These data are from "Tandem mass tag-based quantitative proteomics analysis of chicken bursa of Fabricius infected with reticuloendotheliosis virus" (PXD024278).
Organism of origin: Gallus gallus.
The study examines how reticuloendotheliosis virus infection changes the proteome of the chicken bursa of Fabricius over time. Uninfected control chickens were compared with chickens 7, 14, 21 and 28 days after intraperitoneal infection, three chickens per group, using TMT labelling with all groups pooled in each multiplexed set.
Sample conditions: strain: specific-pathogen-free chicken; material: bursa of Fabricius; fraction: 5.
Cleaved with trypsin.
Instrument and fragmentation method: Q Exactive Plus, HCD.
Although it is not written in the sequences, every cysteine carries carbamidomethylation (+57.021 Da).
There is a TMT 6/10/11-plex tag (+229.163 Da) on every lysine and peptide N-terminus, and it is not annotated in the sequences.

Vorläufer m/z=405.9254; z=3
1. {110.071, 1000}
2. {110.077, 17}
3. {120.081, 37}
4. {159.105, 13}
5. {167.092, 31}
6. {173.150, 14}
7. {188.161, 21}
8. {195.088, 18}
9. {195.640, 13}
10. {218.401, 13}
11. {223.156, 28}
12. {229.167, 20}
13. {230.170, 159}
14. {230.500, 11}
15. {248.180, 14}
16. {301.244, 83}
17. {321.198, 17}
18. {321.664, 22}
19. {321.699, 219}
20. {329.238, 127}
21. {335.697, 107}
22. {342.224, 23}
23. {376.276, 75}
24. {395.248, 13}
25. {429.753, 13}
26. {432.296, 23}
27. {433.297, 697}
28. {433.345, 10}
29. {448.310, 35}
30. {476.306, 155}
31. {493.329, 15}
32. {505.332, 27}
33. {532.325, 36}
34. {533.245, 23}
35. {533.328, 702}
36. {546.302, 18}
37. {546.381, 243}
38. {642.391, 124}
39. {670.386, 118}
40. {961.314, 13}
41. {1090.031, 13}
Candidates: {"VFGHIGK": "near certain, 99%"}
Calculated monoisotopic mass: 1214.7541 Da; Precursor mass error: +0.2 ppm; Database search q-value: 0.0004; Observed mass: 1214.754 Da
Labelled peaks: 110.071 imm H, 533.328 b3, 433.297 y2, 546.381 y3, 230.170 cleaved tag, 476.306 b2, 329.238 b1, 642.391 a4, 670.386 b4, 335.697 b4++, 301.244 a1, 376.276 y1, 120.081 imm F, 448.310 a2, 167.092 internal-GH-CO, 505.332 a3, 342.224 y4++, 195.088 internal-GH